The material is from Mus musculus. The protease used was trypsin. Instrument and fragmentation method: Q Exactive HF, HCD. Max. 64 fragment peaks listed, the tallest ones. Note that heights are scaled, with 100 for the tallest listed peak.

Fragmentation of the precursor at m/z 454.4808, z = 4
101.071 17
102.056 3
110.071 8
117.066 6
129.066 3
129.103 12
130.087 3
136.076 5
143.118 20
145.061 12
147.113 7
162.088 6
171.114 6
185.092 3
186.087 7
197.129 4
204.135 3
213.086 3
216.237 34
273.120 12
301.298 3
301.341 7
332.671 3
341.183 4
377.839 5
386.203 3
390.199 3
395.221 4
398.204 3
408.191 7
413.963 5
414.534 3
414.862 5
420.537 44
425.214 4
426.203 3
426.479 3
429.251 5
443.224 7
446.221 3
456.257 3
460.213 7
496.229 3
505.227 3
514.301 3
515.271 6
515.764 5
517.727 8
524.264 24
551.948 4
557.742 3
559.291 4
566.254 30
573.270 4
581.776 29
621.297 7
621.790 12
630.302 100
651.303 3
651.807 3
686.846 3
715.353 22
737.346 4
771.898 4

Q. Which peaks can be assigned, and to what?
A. 147.113 is y1+, 395.221 is y6++, 524.264 is y8++, 581.776 is y9++, 630.302 is y10++, 420.537 is y10+++, 686.846 is y11++, 715.353 is y12++, 771.898 is y13++, 145.061 is b2+, 273.120 is b3+, 386.203 is b4+, 443.224 is b5+, 129.103 is y1-H2O+, 130.087 is y1-NH3+, 621.297 is y10-H2O++, 621.790 is y10-NH3++, 425.214 is b5-H2O+, 426.203 is b5-NH3+, 117.066 is a2+, 143.118 is LG-CO internal, 171.114 is LG internal, 185.092 is PD-CO internal, 186.087 is GQ internal, 213.086 is PD internal, 101.071 is Q immonium, 102.056 is E immonium

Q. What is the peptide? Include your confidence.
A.
- SGQLGLPDEENRRESK 0.99

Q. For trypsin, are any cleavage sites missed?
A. The missed-cleavage count is 2, with no cut after R12 and R13.

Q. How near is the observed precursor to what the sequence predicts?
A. Taking 454.4802 as the calculated m/z, the error equals +1.2 ppm.

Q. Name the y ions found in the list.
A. y1, y6, y8, y9, y10, y11, y12 and y13.

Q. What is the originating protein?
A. Secretogranin-2 (Scg2, Q03517), residues 287 to 302.